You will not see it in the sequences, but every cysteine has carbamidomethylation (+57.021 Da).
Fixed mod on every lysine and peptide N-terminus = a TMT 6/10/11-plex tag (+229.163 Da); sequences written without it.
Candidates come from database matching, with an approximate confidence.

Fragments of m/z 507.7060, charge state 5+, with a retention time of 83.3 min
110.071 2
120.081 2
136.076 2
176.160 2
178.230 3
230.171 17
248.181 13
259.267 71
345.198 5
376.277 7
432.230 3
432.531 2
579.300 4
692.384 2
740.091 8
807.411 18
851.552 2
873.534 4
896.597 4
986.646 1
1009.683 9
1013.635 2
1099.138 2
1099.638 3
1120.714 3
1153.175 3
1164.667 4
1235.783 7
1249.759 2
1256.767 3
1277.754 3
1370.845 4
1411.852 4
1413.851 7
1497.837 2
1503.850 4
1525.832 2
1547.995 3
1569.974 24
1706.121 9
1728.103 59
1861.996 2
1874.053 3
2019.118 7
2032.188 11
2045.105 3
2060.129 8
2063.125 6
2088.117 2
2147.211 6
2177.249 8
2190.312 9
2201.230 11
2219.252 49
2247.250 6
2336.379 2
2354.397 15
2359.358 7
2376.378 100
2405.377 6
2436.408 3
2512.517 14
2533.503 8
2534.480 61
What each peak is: y1 +K (376.28), y3 +YK (896.60), y4 +L (1009.68), y7 +LPE[Cation:Na] (1370.85), y8 +K (1728.10), y12 (2190.31), b1 +D (345.20), b2 +S (432.23), b3 +F (579.30), b4 +L (692.38), b5 +D (807.41), b6 +K (1164.67), b7 +L (1277.75), b9 +PE[Cation:Na] (1525.83), a7 (1249.76), a9 (1497.84), imm(F) (120.08), imm(Y) (136.08), tag ion (230.17)
Leading candidate: DSFLDKLPELYKK + a sodium ion in place of a proton (+21.982 Da) (site open)
Confidence in the match: 0.90
Organism: Bacillus subtilis

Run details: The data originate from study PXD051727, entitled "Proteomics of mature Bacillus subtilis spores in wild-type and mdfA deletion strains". The sample is from Bacillus subtilis PY79. Sample details: strain: PY79; material: mature spores; extract: high pH reversed-phase peptide fraction; fraction: 7. For digestion, trypsin was used. Analysis was carried out on Orbitrap Fusion.